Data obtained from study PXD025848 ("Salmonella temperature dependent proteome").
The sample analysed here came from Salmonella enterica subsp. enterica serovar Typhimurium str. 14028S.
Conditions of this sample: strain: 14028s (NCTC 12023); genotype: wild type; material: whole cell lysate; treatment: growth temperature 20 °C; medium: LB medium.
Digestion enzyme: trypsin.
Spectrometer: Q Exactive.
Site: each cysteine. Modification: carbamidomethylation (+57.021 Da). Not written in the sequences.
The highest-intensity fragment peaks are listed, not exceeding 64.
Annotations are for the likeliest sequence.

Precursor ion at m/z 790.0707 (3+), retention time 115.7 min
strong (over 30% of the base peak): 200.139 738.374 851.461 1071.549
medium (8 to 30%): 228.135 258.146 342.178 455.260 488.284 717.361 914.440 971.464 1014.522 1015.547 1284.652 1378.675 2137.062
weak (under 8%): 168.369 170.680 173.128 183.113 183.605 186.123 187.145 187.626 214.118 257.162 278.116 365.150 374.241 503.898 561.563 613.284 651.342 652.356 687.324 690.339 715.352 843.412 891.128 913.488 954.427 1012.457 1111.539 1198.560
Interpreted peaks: 374.241 is y3 | 187.626 is y3^2 | 488.284 is y4 | 651.342 is y5 | 738.374 is y6 | 851.461 is y7 | 1014.522 is y8 | 1071.549 is y9 | 1284.652 is y11 | 228.135 is b2 | 342.178 is b3 | 455.260 is b4 | 715.352 is b6 | 843.412 is b7 | 914.440 is b8 | 971.464 is b9 | 257.162 is y2-H2O | 258.146 is y2-NH3 | 954.427 is b9-NH3 | 200.139 is a2 | 186.123 is NV-CO internal | 214.118 is NV internal | 278.116 is YN internal
Sequence: NINLMEQAGLNVGYLSYNVQK
Confidence: 99%
Share of listed intensity explained: 76%; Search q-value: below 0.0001